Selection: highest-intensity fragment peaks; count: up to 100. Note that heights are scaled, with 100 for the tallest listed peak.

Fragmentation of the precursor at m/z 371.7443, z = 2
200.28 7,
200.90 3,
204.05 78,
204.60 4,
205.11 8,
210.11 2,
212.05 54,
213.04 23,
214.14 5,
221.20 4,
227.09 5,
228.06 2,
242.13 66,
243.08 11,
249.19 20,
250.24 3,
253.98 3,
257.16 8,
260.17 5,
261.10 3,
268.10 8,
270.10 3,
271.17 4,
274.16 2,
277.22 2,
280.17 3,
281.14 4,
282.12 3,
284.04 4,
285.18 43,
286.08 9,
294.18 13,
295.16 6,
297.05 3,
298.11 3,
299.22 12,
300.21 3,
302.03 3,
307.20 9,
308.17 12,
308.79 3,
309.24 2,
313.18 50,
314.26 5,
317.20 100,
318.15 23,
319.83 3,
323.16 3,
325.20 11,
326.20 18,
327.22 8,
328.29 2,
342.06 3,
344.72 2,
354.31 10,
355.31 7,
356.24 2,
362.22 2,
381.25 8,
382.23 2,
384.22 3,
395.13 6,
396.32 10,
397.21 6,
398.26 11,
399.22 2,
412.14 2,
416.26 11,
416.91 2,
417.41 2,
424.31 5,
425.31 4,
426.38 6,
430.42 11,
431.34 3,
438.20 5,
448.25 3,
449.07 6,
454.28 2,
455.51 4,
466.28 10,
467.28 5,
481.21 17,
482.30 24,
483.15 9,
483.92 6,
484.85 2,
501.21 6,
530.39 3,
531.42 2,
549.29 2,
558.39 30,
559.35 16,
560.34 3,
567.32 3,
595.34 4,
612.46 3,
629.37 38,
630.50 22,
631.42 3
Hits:
1. IAQILGK 45%
2. LAGAIIGK 10%
Observed mass: 741.474 Da
Fragment annotation (first sequence): y2 (204.05), a3 (285.18), y3-H2O (299.22), b3 (313.18), y3 (317.20), a4 (398.26), y4 (430.42), y4 iso1 (431.34), y5 (558.39), y6 (629.37)

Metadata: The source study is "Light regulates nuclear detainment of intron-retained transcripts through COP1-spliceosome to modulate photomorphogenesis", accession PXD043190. Sample organism: Arabidopsis thaliana. The sample: genotype: DCS5 overexpression (YFP tag); treatment: immunoprecipitation bait DCS5 (YFP tag). Proteolysis: trypsin. The peptide ions were fragmented by HCD; the mass spectrometer was Orbitrap Fusion. MS2 resolution: low (0.5 m/z tolerance).